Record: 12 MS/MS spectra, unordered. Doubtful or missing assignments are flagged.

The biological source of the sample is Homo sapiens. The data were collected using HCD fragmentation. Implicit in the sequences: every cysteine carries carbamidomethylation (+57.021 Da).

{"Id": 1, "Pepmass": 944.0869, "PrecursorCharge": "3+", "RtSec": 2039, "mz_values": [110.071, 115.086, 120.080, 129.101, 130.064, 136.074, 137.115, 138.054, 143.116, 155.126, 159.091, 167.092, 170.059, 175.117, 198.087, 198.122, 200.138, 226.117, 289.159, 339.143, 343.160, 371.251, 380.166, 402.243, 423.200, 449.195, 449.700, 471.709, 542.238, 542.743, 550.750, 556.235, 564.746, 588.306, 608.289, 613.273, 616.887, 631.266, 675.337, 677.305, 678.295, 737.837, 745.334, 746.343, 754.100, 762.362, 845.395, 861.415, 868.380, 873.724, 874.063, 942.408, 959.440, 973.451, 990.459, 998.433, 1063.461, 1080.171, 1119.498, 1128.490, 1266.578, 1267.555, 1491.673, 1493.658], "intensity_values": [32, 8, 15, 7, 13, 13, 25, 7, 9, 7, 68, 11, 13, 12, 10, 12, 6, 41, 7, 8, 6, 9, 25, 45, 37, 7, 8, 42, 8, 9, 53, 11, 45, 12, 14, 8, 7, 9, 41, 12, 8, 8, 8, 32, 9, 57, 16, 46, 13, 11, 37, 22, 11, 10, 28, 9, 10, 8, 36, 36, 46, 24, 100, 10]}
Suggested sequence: RANHGPGMAM[+15.9949]NWPQFEEWSADLNR 60% / RANHGPGM[+15.9949]AMNWPQFEEWSADLNR 30%
The site of the modification is ambiguous.
From protein: Protein kinase C and casein kinase substrate in neurons protein 2 (PACSIN2, Q9UNF0)
Residues: 287-310
Protein's organism: Homo sapiens
Interpreted peaks for the first candidate: y12 = 1491.67 | imm(W) = 159.09 | y7 = 861.42 | y3 = 402.24 | internal PQ = 226.12 | y6 = 675.34 | y9 = 1119.50 | imm(H) = 110.07 | y12^2 = 746.34 | y8 = 990.46 | internal ANHG = 380.17 | imm(F) = 120.08 | y5 = 588.31 | y1 = 175.12 | internal PQ-CO = 198.12 | internal PQFEE = 631.27 | y2 = 289.16 | internal DLN = 343.16

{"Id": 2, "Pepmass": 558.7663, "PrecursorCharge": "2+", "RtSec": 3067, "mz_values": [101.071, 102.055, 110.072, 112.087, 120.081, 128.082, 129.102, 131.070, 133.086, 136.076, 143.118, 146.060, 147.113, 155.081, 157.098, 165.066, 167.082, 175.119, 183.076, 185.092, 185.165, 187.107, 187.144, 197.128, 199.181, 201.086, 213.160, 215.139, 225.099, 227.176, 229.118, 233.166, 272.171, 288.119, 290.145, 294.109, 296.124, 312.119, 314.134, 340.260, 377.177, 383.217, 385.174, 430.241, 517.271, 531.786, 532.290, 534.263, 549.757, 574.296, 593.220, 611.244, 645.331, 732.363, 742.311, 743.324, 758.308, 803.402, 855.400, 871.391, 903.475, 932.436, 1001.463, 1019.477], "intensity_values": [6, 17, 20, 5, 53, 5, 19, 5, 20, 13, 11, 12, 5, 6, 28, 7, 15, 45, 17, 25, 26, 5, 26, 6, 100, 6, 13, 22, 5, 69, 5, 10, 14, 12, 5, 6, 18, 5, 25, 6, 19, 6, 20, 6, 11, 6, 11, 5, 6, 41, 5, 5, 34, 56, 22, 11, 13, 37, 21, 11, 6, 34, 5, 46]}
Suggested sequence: PSEASAGSGTPR 99%
Molecular formula: C44H73N15O19
Mass error: -2.4 ppm
From protein: Prolyl hydroxylase EGLN2 (EGLN2, Q96KS0)
Residues: 54-65
Protein's organism: Homo sapiens
Interpreted peaks: y8 = 732.36 | y11 = 1019.48 | y1 = 175.12 | y6 = 574.30 | y9 = 803.40 | y7 = 645.33 | y10 = 932.44 | a2 = 157.10 | b2 = 185.09 | b3 = 314.13 | b4 = 385.17 | b3-H2O = 296.12 | imm(E) = 102.06 | internal EA-H2O = 183.08 | b2-H2O = 167.08 | y2 = 272.17 | internal SEA = 288.12 | y5 = 517.27 | internal EA = 201.09 | precursor-H2O^2 = 549.76 | y4 = 430.24 | imm(R-NH3) = 112.09 | y11-H2O = 1001.46

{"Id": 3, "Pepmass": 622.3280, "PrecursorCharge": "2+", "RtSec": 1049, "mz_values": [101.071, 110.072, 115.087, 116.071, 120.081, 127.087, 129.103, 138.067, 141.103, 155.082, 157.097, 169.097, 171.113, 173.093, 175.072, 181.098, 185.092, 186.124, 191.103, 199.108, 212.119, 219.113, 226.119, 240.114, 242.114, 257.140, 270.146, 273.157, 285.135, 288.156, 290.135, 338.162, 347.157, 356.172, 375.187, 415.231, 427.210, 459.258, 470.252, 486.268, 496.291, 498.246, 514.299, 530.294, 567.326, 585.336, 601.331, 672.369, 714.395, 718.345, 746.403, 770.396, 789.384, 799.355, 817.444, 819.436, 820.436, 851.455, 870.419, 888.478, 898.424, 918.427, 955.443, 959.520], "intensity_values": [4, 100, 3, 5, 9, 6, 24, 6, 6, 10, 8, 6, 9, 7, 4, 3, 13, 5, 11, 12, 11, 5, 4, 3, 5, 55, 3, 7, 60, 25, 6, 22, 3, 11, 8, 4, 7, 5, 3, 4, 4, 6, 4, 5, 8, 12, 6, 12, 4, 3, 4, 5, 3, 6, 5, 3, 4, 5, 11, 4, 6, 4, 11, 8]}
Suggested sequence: HFAAASGKVSPTA 99%
Molecular formula: C55H86N16O17
Mass error: +4.6 ppm
From protein: Tumor necrosis factor alpha-induced protein 3 (TNFAIP3, P21580)
Residues: 636-648
Protein's organism: Homo sapiens
Interpreted peaks: imm(H) = 110.07 | b2 = 285.14 | a2 = 257.14 | y3 = 288.16 | b3-H2O = 338.16 | internal SP = 185.09 | internal PT = 199.11 | y2 = 191.10 | b3 = 356.17 | internal PT-CO = 171.11 | imm(F) = 120.08 | internal SP-CO = 157.10 | y11 = 959.52 | y4 = 375.19 | internal SGK = 273.16 | b4 = 427.21 | y2-H2O = 173.09 | b5 = 498.25 | b9-H2O = 851.46 | internal GK = 186.12 | y9 = 817.44 | internal FA = 219.11 | b8 = 770.40 | y10 = 888.48 | y8 = 746.40 | y3-H2O = 270.15 | internal PT-H2O = 181.10 | a5 = 470.25

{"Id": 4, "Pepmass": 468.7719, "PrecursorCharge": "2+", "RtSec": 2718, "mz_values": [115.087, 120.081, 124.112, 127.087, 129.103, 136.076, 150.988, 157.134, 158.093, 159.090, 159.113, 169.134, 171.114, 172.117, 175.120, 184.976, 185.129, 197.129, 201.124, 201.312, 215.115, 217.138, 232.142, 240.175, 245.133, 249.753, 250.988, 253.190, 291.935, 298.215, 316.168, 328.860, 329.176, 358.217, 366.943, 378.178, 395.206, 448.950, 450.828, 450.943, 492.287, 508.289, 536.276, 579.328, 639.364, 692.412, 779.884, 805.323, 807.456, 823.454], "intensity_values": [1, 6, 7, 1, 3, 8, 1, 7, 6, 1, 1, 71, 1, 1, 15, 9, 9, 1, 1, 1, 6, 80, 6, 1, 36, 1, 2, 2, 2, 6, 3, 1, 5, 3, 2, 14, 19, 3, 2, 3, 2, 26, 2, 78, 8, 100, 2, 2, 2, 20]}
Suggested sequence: IMIAIYGR 99%
Molecular formula: C43H73N11O10S
Mass error: +3.2 ppm
From protein: Choline transporter-like protein 5 (SLC44A5, Q8NCS7)
Residues: 575-582
Protein's organism: Homo sapiens
Interpreted peaks: y6 = 692.41 | a2 = 217.14 | y5 = 579.33 | b2 = 245.13 | y4 = 508.29 | y7 = 823.45 | y3 = 395.21 | y1 = 175.12 | y3-NH3 = 378.18 | internal IA = 185.13 | imm(Y) = 136.08 | internal IA-CO = 157.13 | y1-NH3 = 158.09 | y2 = 232.14 | internal IAI = 298.22 | y2-NH3 = 215.12 | b3 = 358.22 | internal MIA = 316.17

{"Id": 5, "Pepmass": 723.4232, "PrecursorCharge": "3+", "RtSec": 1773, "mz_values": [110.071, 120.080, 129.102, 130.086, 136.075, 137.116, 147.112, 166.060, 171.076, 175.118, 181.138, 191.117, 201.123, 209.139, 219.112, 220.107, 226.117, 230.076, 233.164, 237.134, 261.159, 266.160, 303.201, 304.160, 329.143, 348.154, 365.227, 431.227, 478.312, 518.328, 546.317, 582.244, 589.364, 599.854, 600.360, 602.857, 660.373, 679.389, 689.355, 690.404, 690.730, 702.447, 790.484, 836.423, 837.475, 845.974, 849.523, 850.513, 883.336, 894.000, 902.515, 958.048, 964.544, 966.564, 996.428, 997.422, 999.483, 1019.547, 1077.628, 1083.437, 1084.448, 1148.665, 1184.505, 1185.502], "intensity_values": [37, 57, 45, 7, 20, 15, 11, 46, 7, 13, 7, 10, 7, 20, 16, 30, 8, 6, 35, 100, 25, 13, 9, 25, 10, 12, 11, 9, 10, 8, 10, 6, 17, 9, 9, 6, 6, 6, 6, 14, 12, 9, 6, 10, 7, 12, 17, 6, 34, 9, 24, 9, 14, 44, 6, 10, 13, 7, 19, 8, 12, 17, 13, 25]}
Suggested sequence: VHKISNVNKALDFIASKGVK 99%
Molecular formula: C98H166N28O27
Mass error: +0.0 ppm
From protein: Alpha-actinin-1 (ACTN1, P12814)
Residues: 87-106
Protein's organism: Homo sapiens
Interpreted peaks: b2 = 237.13 | imm(F) = 120.08 | y1-H2O = 129.10 | y18^2 = 966.56 | imm(H) = 110.07 | internal FI-CO = 233.16 | internal FI = 261.16 | y17^2 = 902.52 | a2 = 209.14 | y10 = 1077.63 | y8 = 849.52 | y6 = 589.36 | y11 = 1148.67 | y9 = 964.54 | internal HK = 266.16 | y16^2 = 845.97 | b3 = 365.23 | y1 = 147.11 | b10^2 = 546.32 | b4 = 478.31 | y7 = 702.45 | y18-NH3^2 = 958.05 | y17-NH3^2 = 894.00 | y3 = 303.20 | y5 = 518.33 | internal IS = 201.12 | y1-NH3 = 130.09 | b12^2 = 660.37 | b6 = 679.39 | b11^2 = 602.86

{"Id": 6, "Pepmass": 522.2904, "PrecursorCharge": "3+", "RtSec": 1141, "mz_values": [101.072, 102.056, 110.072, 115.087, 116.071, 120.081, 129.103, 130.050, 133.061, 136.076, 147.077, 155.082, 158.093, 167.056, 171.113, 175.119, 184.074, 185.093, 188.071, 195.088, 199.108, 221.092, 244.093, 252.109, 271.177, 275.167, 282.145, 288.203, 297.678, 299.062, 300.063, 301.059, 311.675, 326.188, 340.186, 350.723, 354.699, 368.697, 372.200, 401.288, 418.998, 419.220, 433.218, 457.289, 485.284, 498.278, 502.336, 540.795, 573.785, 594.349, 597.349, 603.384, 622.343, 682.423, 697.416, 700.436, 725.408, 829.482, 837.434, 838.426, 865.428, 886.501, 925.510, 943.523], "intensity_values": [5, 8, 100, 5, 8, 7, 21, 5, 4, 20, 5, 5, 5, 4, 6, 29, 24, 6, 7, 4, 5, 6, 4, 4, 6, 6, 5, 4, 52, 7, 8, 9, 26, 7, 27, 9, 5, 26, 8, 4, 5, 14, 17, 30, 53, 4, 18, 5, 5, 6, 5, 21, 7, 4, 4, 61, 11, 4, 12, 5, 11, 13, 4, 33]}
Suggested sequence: GRASLHGGEPTTIIR 99%
Molecular formula: C66H113N23O21
Mass error: +0.8 ppm
From protein: Nidogen-1 (NID1, P14543)
Residues: 1003-1017
Protein's organism: Homo sapiens
Interpreted peaks: imm(H) = 110.07 | y6 = 700.44 | b5 = 485.28 | y9 = 943.52 | a5 = 457.29 | y1 = 175.12 | b7^2 = 340.19 | b8^2 = 368.70 | b6^2 = 311.68 | y5 = 603.38 | y4 = 502.34 | b9^2 = 433.22 | y8 = 886.50 | a9 = 837.43 | b9 = 865.43 | y6^2 = 350.72 | b4 = 372.20 | imm(E) = 102.06 | b6 = 622.34 | internal PT-CO = 171.11 | y2-NH3 = 271.18 | a6 = 594.35 | internal PT = 199.11 | y1-NH3 = 158.09 | b12-H2O^2 = 573.79 | y10^2 = 540.80 | internal HG = 195.09 | internal HGG = 252.11 | y7 = 829.48 | y9-H2O = 925.51 | internal GGE = 244.09 | y2 = 288.20 | y6-H2O = 682.42 | y3 = 401.29

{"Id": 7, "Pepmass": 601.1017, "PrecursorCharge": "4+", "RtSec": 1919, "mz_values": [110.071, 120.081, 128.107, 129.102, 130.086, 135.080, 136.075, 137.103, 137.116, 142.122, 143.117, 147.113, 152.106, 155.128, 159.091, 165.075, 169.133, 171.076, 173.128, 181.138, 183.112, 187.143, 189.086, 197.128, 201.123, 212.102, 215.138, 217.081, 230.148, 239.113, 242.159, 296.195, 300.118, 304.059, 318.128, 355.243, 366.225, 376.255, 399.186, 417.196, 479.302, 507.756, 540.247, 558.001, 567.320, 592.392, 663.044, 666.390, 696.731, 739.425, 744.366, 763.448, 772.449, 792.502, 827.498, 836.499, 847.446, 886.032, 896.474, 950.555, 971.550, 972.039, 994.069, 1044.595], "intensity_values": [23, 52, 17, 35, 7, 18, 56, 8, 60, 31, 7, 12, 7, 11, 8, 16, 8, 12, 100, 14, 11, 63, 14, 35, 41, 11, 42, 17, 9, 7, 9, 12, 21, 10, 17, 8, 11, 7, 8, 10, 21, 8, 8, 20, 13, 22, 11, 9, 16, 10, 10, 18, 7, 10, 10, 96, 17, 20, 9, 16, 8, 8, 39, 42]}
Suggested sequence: ITVTSEVPFSKRYLKYLTKK 90%
Molecular formula: C113H185N27O30
Mass error: -0.2 ppm
From protein: Large ribosomal subunit protein eL22 (RPL22, P35268)
Residues: 70-89
Protein's organism: Homo sapiens
Interpreted peaks: internal TV-CO = 173.13 | y13^2 = 836.50 | a2 = 187.14 | imm(Y) = 136.08 | imm(F) = 120.08 | y17^2 = 1044.60 | b2 = 215.14 | internal TV = 201.12 | y16^2 = 994.07 | y1-H2O = 129.10 | b2-H2O = 197.13 | internal TSE-H2O = 300.12 | y14^2 = 886.03 | y13^3 = 558.00 | internal SE = 217.08 | internal TSE = 318.13 | y17^3 = 696.73 | y15^2 = 950.56 | internal TS = 189.09 | internal TS-H2O = 171.08 | y1 = 147.11 | b3-H2O = 296.20 | y16^3 = 663.04 | internal TV-H2O = 183.11 | y13-H2O^2 = 827.50 | internal VTSE = 417.20 | internal TK = 230.15 | y1-NH3 = 130.09 | y3 = 376.26

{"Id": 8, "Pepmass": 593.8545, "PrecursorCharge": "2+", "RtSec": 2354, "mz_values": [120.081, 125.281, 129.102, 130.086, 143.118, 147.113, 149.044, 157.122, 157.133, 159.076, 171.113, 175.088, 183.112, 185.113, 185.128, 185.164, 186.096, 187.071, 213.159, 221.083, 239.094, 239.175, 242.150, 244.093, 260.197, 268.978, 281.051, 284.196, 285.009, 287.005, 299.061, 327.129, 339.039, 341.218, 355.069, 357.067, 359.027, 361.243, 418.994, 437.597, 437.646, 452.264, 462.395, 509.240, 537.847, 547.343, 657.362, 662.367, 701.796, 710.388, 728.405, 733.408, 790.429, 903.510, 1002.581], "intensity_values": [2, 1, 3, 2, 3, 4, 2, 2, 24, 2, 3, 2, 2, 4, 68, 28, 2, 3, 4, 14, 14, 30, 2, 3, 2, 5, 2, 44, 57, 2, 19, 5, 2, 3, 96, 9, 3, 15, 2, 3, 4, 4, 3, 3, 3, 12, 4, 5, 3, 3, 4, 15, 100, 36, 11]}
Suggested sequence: LAVIGADSVTLK 99%
Molecular formula: C53H95N13O17
Mass error: -2.1 ppm
From protein: U3 small nucleolar RNA-associated protein 6 homolog (UTP6, Q9NYH9)
Residues: 466-477
Protein's organism: Homo sapiens
Interpreted peaks: y8 = 790.43 | b2 = 185.13 | b3 = 284.20 | y9 = 903.51 | internal VI-CO = 185.16 | a2 = 157.13 | y7 = 733.41 | y3 = 361.24 | y5 = 547.34 | y10 = 1002.58 | y6 = 662.37 | y9^2 = 452.26 | y1 = 147.11 | internal VI = 213.16 | internal GAD = 244.09 | internal AD = 187.07 | y1-H2O = 129.10 | internal AV-CO = 143.12 | internal AVIG = 341.22 | internal AV = 171.11 | internal IGA = 242.15 | y2 = 260.20 | internal AD-CO = 159.08 | y1-NH3 = 130.09

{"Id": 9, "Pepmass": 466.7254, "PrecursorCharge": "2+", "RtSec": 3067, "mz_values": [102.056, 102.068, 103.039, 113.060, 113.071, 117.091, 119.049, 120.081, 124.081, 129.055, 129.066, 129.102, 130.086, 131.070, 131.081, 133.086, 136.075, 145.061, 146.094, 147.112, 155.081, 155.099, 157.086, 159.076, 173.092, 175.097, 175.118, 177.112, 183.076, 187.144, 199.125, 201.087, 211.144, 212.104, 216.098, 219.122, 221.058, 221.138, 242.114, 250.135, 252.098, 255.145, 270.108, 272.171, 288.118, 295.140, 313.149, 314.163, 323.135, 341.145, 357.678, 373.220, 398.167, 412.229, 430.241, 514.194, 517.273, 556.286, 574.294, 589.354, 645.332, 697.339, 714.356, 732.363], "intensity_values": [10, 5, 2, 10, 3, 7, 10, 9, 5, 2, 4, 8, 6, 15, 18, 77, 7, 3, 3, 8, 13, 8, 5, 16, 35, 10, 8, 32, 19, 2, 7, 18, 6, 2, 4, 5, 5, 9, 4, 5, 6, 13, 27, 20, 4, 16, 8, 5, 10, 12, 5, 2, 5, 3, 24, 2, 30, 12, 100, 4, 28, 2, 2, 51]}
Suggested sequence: EASAGSGTPR 99%
Molecular formula: C36H61N13O16
Mass error: +0.3 ppm
From protein: Prolyl hydroxylase EGLN2 (EGLN2, Q96KS0)
Residues: 56-65
Protein's organism: Homo sapiens
Interpreted peaks: y6 = 574.29 | y8 = 732.36 | a2 = 173.09 | y5 = 517.27 | y7 = 645.33 | b3-H2O = 270.11 | y4 = 430.24 | y2 = 272.17 | b2-H2O = 183.08 | b2 = 201.09 | internal AS-CO = 131.08 | internal AS = 159.08 | y2-NH3 = 255.15 | y6-H2O = 556.29 | b4-H2O = 341.15 | a1 = 102.06 | y1 = 175.12 | y8-H2O^2 = 357.68 | y5-H2O^2 = 250.14 | y7-H2O^2 = 314.16 | b5-H2O = 398.17 | internal SAG = 216.10 | internal AG = 129.07 | b3 = 288.12 | y4-H2O = 412.23 | internal GS = 145.06 | y3 = 373.22 | y8-H2O = 714.36

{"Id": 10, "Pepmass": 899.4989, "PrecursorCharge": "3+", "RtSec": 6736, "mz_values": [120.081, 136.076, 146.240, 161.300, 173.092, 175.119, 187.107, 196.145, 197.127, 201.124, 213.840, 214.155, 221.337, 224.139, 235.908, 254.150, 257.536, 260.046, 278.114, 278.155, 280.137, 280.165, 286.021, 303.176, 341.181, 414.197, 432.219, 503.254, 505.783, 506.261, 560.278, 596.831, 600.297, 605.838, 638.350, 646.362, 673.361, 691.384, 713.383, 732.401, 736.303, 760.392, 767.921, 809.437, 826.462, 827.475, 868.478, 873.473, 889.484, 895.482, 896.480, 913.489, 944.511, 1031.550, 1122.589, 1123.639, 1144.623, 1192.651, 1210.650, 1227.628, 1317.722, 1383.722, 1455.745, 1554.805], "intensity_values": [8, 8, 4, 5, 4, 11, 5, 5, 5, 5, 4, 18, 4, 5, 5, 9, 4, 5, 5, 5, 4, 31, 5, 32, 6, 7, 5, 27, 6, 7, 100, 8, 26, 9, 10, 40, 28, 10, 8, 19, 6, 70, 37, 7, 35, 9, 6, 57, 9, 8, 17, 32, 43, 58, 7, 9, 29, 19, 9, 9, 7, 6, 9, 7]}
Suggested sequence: SPTTNVLLSPLSVATALSALSLGAEQR 99%
Molecular formula: C117H202N32O40
Mass error: -0.3 ppm
From protein: Pigment epithelium-derived factor (SERPINF1, P36955)
Residues: 73-99
Protein's organism: Homo sapiens
Interpreted peaks: y5 = 560.28 | y7 = 760.39 | y10 = 1031.55 | y8 = 873.47 | y9 = 944.51 | b8 = 826.46 | b9 = 913.49 | y2 = 303.18 | y11 = 1144.62 | y6 = 673.36 | y4 = 503.25 | b6 = 600.30 | b12-H2O = 1192.65 | b9-NH3 = 896.48 | y1 = 175.12 | b12 = 1210.65 | b11 = 1123.64 | b7 = 713.38 | b9-H2O = 895.48 | b8-NH3 = 809.44 | internal PTTN = 414.20 | internal LS = 201.12 | y3 = 432.22 | internal SV = 187.11 | internal AT = 173.09

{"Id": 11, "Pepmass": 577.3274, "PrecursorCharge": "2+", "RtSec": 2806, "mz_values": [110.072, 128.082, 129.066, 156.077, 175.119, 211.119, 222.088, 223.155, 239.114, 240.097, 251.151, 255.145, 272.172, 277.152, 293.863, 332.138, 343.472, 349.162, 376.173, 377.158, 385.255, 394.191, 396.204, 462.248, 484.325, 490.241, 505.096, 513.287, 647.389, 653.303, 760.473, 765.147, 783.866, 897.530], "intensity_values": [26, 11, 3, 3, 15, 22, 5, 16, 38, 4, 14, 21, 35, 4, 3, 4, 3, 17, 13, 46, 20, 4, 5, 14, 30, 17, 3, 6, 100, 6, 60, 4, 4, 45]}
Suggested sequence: QQHLYVIPR 99%
Molecular formula: C53H84N16O13
Mass error: -0.1 ppm
From protein: Ferredoxin-fold anticodon-binding domain-containing protein 1 (FDXACB1, Q9BRP7)
Residues: 616-624
Protein's organism: Homo sapiens
Interpreted peaks: y5 = 647.39 | y6 = 760.47 | b3-NH3 = 377.16 | y7 = 897.53 | b2-H2O = 239.11 | y2 = 272.17 | y4 = 484.33 | imm(H) = 110.07 | y2-NH3 = 255.15 | y3 = 385.26 | b4-NH3 = 490.24 | internal HL-CO = 223.16 | y1 = 175.12 | internal HL = 251.15 | b3-H2O = 376.17 | b5-NH3 = 653.30 | b2-NH3 = 240.10

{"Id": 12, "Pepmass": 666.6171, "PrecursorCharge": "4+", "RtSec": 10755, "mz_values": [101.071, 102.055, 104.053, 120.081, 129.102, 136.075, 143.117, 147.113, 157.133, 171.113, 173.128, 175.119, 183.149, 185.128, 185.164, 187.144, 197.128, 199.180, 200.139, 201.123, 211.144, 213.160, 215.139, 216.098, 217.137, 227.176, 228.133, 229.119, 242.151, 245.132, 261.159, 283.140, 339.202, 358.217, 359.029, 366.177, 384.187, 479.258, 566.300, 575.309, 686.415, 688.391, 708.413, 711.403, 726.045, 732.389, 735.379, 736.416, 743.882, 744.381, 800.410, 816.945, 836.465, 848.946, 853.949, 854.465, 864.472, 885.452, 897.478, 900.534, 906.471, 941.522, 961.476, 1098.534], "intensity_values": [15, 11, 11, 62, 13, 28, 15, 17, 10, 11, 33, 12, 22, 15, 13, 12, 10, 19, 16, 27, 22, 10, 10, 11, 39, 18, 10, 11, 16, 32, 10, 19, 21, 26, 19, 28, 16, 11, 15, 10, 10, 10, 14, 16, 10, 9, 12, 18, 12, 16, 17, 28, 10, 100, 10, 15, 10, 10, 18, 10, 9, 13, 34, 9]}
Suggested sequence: MILIPGQTLPLQLFHPQEVSM[+15.9949]VR 90%
Molecular formula: C121H199N31O32S2
Mass error: +2.0 ppm
From protein: Protein cereblon (CRBN, Q96SW2)
Residues: 89-111
Protein's organism: Homo sapiens
Interpreted peaks: y14^2 = 848.95 | imm(F) = 120.08 | a2 = 217.14 | y8 = 961.48 | b2 = 245.13 | y14-CH4SO^2 = 816.95 | b3 = 358.22 | internal PLQ = 339.20 | internal PGQ = 283.14 | y8-CH4SO = 897.48 | internal PLQLFH = 736.42 | y13^2 = 800.41 | y12^2 13C = 744.38 | internal PGQT = 384.19 | imm(Q) = 101.07 | y14^3 = 566.30 | y12^2 = 743.88 | y1 = 175.12 | imm(M) = 104.05 | imm(E) = 102.06 | b8-H2O = 836.47 | y9 = 1098.53